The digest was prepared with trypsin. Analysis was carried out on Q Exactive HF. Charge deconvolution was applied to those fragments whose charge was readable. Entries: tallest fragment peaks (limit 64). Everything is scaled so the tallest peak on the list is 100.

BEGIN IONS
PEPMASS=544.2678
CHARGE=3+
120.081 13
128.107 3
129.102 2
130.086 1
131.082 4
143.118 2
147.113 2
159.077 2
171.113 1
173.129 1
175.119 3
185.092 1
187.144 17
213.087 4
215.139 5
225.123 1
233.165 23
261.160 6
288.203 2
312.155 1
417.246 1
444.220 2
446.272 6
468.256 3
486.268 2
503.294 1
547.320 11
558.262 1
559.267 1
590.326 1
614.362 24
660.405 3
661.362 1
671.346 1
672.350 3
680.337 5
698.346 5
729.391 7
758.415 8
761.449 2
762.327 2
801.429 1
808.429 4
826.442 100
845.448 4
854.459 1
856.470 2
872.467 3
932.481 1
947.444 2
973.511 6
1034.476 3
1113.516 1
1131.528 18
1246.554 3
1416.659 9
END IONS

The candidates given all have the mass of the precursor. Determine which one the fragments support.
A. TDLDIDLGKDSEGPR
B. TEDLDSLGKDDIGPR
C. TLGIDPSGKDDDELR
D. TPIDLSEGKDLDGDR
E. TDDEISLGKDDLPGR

Answer: C (TLGIDPSGKDDDELR).

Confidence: very strong, 99%
Peak labels:
175.119,y1
288.203,y2
417.246,y3
762.327,y6
947.444,y8
1034.476,y9
1131.528,y10
1246.554,y11
1416.659,y13
215.139,b2
1113.516,y10-H2O
187.144,a2